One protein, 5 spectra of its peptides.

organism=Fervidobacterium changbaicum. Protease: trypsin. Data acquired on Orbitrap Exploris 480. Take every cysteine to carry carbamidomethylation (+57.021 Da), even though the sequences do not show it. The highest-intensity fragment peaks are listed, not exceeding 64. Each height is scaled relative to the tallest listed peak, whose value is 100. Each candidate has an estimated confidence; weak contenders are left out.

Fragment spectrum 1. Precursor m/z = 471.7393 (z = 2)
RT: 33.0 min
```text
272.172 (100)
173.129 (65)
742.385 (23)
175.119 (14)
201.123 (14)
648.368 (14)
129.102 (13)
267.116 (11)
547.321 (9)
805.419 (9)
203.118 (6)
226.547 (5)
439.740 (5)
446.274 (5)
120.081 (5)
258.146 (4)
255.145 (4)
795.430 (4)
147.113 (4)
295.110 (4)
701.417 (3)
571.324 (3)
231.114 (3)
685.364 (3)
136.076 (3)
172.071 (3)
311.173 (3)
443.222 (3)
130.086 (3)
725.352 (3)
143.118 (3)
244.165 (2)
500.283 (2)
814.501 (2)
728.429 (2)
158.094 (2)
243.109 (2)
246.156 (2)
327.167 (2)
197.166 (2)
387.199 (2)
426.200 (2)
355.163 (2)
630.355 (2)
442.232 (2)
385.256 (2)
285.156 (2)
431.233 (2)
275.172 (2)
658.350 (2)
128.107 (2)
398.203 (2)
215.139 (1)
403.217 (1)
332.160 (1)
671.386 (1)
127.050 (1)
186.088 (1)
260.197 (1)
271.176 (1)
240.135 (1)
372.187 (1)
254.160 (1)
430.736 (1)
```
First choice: M(ox)FTTSIAR (prob. 0.99)
Fragment ions: 120.081 Imm-F | 158.094 y1-17 | 175.119 y1 | 231.114 b2-64 | 246.156 y2 | 267.116 a2 | 295.110 b2 | 332.160 b3-64 | 439.740 prec-64(2+) | 446.274 y4 | 547.321 y5 | 630.355 y6-18 | 648.368 y6 | 795.430 y7
Probable co-eluting peptide: SLGNAIDPR, 2+, precursor 471.75. Ions: 201.123 b2 | 258.146 b3 | 272.172 y2 | 372.187 b4 | 387.199 y3 | 443.222 b5 | 500.283 y4 | 571.324 y5 | 685.364 y6 | 742.385 y7

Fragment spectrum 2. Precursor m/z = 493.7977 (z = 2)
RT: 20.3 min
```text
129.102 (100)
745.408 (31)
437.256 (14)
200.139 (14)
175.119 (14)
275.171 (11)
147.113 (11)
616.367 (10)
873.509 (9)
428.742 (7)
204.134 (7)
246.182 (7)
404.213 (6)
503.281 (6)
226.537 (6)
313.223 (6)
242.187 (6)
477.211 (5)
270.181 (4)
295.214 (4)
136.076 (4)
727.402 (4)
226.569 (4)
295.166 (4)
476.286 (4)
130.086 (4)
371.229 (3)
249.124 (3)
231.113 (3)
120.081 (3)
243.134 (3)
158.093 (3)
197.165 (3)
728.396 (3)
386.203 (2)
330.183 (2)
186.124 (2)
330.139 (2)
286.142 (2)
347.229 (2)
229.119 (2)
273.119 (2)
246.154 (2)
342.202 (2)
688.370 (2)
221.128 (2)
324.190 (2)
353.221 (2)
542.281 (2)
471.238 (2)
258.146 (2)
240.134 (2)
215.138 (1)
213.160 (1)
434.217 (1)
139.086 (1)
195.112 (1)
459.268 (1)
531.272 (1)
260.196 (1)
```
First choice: IKELVEAGK (prob. 0.99)
Fragment ions: 129.102 y1-18 | 130.086 y1-17 | 147.113 y1 | 186.124 y2-18 | 204.134 y2 | 242.187 b2 | 258.146 y3-17 | 275.171 y3 | 324.190 internal ELV-18 | 342.202 internal ELV | 353.221 b3-18 | 371.229 b3 | 386.203 y4-18 | 404.213 y4 | 428.742 y8-17(2+) | 437.256 y8(2+) | 503.281 y5 | 616.367 y6 | 727.402 y7-18 | 745.408 y7 | 873.509 y8

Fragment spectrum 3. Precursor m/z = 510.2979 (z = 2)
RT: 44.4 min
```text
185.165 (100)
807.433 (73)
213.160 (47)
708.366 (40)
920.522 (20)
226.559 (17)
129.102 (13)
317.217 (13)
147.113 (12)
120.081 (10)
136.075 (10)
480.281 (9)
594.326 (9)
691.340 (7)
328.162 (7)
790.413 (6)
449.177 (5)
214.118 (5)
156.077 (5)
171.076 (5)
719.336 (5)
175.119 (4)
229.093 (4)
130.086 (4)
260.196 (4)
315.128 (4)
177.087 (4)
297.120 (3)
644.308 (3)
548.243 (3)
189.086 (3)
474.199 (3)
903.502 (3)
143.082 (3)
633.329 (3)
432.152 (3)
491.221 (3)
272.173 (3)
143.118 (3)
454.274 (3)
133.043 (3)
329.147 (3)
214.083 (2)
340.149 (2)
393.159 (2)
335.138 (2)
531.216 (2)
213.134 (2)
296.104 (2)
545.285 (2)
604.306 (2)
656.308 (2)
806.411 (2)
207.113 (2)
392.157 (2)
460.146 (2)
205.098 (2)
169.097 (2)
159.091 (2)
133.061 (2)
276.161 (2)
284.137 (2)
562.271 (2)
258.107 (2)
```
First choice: VLVNNYGIK (prob. 0.99)
Fragment ions: 129.102 y1-18 | 130.086 y1-17 | 136.075 Imm-Y | 147.113 y1 | 185.165 a2 | 213.160 b2 | 214.118 internal VN | 229.093 internal NN | 260.196 y2 | 317.217 y3 | 328.162 internal VNN | 392.157 internal NNY | 449.177 internal NNYG | 480.281 y4 | 491.221 internal VNNY | 594.326 y5 | 691.340 y6-17 | 708.366 y6 | 790.413 y7-17 | 807.433 y7 | 920.522 y8

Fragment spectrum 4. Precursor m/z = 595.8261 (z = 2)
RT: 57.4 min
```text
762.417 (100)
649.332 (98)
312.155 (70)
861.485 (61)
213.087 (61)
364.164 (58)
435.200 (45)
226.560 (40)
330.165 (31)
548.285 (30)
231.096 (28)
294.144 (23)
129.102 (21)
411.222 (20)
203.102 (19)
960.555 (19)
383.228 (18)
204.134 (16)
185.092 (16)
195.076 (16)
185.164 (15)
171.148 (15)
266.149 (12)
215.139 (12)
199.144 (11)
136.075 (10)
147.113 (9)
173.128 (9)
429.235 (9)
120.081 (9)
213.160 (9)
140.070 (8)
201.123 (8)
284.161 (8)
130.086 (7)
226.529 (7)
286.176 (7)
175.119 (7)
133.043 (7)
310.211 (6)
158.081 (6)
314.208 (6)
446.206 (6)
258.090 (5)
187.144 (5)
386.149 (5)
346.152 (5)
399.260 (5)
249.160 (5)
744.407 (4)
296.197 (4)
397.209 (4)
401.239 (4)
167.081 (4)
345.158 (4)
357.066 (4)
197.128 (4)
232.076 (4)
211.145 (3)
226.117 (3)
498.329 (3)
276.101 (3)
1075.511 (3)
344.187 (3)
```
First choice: ETVVITLACGK (prob. 0.99)
Fragment ions: 129.102 y1-18 | 130.086 y1-17 | 133.043 Imm-C(cam) | 147.113 y1 | 171.148 internal VV-28 | 173.128 internal TV-28 | 185.164 internal VI-28 | 187.144 internal IT-28 | 197.128 internal IT-18 | 199.144 internal VV | 201.123 internal TV | 203.102 a2 | 204.134 y2 | 213.087 b2-18 | 213.160 internal VI | 215.139 internal IT | 231.096 b2 | 232.076 internal AC | 286.176 internal TLA | 296.197 internal VIT-18 | 312.155 b3-18 | 314.208 internal VIT | 330.165 b3 | 345.158 internal LAC | 346.152 y3-18 | 364.164 y3 | 399.260 internal ITLA | 401.239 a4 | 411.222 b4-18 | 429.235 b4 | 435.200 y4 | 446.206 internal TLAC | 548.285 y5 | 649.332 y6 | 744.407 y7-18 | 762.417 y7 | 861.485 y8 | 960.555 y9

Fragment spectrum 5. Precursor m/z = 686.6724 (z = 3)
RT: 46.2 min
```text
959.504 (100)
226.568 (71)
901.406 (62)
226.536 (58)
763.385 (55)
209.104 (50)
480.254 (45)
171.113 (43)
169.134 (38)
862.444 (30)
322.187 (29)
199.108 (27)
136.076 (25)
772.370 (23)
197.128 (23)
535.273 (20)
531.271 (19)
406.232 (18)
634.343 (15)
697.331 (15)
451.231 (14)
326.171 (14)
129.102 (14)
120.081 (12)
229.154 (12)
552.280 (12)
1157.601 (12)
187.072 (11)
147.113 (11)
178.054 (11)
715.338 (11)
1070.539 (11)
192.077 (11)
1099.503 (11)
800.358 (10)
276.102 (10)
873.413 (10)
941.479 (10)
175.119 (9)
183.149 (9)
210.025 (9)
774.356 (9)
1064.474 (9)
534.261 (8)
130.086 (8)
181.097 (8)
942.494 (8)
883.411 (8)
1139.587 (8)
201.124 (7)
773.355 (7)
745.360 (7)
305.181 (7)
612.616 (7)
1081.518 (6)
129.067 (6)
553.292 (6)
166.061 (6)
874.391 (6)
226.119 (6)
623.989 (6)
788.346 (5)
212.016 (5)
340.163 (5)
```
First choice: AHIETYGEPTPVEVETGTK (prob. 0.99)
Fragment ions: 129.102 y1-18 | 130.086 y1-17 | 136.076 Imm-Y | 147.113 y1 | 169.134 internal PV-28 | 171.113 internal PT-28 | 181.097 internal PT-18 | 187.072 internal GE | 197.128 internal PV | 199.108 internal PT | 209.104 b2 | 226.119 b4(2+) | 305.181 y3 | 322.187 b3 | 326.171 internal PVE | 406.232 y4 | 451.231 b4 | 480.254 y9(2+) | 534.261 b5-18 | 535.273 y5 | 552.280 b5 | 634.343 y6 | 697.331 b6-18 | 715.338 b6 | 745.360 y7-18 | 763.385 y7 | 772.370 b7 | 862.444 y8 | 873.413 a8 | 883.411 b8-18 | 901.406 b8 | 941.479 y9-18 | 942.494 y9-17 | 959.504 y9 | 1099.503 b10 | 1139.587 y11-18 | 1157.601 y11

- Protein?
  Hydroxylamine reductase (hcp, A0ABX5QUP9).

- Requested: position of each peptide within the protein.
  AHIETYGEPTPVEVETGTK (101-119), MFTTSIAR (209-216), IKELVEAGK (266-274), ETVVITLACGK (304-314), VLVNNYGIK (406-414).

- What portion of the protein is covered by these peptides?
  The sequence coverage is 56 of 429 residues, equal to 13%.